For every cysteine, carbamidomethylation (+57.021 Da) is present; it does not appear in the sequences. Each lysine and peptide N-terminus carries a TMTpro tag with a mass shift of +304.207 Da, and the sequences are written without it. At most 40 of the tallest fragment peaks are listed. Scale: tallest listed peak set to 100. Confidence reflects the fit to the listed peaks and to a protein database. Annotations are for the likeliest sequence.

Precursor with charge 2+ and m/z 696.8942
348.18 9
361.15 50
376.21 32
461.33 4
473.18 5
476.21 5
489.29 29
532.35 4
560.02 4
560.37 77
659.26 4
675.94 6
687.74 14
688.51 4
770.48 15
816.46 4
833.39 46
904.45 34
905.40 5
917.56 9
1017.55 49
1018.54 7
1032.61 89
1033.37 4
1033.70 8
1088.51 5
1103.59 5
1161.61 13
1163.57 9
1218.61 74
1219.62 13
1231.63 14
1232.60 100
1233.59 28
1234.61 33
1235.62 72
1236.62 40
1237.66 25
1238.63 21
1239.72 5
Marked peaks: b7 (1032.61), b3 (560.37), b9 (1218.61), y3 (361.15), y9 (1017.55), y7 (833.39), y8 (904.45), b1 (376.21), b2 (489.29), b5 (770.48), precursor-H2O^2 (687.74), b9+i (1219.62), a1 (348.18), b6 (917.56), y9+i (1018.54), y4 (476.21), y8+i (905.40), b8 (1103.59), y7-NH3 (816.46), a3 (532.35), a2 (461.33)
Rank 1: ALAPLFDADR (confidence 99%)
Cleavages seen: 8 of 9; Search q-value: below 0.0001; Protein: N-acylneuraminate cytidylyltransferase (KY5_4997, A0A291QF02); Residues: 263-272; Species: Streptomyces formicae; Neutral mass: 1391.774 Da; Residues whose order the peaks leave open: P4-L5

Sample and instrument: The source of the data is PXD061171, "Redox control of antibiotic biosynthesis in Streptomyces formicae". Organism: Streptomyces formicae. Sample details: material: whole-cell biomass; medium: SFM agar; time: 5 days growth. Peptides were produced with trypsin as the protease. Which instrument and fragmentation? Orbitrap Eclipse and CID. Expect fragment mass errors of up to 0.5 m/z.